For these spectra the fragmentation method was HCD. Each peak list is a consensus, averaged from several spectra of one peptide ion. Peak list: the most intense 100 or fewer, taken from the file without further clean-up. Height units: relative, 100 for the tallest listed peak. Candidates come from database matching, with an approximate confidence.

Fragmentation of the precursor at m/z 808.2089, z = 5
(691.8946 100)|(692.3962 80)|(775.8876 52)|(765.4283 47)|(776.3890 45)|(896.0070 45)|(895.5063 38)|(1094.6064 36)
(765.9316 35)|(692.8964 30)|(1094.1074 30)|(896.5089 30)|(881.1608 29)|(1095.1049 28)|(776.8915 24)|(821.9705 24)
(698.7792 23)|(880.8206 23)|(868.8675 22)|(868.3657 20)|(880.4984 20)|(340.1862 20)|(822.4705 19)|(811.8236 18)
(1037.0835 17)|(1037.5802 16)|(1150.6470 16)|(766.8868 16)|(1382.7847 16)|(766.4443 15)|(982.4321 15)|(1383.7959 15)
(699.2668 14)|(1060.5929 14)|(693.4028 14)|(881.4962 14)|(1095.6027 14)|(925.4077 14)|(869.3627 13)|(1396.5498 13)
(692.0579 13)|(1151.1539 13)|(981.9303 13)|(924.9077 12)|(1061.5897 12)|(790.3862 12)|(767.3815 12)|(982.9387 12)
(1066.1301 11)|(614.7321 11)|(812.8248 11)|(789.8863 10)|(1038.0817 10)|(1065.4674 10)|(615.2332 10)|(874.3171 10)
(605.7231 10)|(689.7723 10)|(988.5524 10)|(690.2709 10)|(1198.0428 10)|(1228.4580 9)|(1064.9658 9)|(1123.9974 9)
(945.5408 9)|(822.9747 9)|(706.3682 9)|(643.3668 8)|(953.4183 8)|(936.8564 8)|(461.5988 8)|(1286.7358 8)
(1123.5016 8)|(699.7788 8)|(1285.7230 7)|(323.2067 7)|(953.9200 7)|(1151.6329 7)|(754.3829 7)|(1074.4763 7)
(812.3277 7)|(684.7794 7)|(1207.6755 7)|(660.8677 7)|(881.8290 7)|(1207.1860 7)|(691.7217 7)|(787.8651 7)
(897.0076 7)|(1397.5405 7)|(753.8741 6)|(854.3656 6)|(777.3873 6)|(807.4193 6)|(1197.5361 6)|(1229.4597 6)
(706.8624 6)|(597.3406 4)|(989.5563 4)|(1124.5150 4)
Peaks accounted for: y9 1060.5929, y11 1285.7230, y11++ 643.3668, y12 1382.7847, y12++ 691.8946, y12+++ 461.5988, y13++ 765.4283, y14++ 821.9705, y15++ 895.5063, y15+++ 597.3406, y17++ 988.5524, y18++ 1037.0835, y18+++ 691.7217, y20++ 1094.1074, y21++ 1150.6470, y22++ 1207.1860, y24+++ 880.4984, internal-PPK 323.2067, internal-PEL 340.1862, y18+++ iso1 692.0579, y12++ iso1 692.3962, y12++ iso2 692.8964, y12++ iso3 693.4028, y13++ iso1 765.9316, y13++ iso2 766.4443, y14++ iso1 822.4705, y14++ iso2 822.9747, y24+++ iso1 880.8206, y24+++ iso2 881.1608, y24+++ iso3 881.4962, y15++ iso1 896.0070, y15++ iso2 896.5089, y15++ iso3 897.0076, y18++ iso1 1037.5802, y18++ iso2 1038.0817, y9 iso1 1061.5897, y20++ iso1 1094.6064, y20++ iso2 1095.1049, y20++ iso3 1095.6027, y21++ iso1 1151.1539, y22++ iso1 1207.6755, y11 iso1 1286.7358, y12 iso1 1383.7959
ID: SC[Carbamidomethyl]DKTHTCPPCPAPELLGGPSVFLFPPKPKDTLMISR
Probability: 90%
Residues whose order the peaks leave open: S1-A13, P14-E15, S21-V22, P27-K28, P29-R37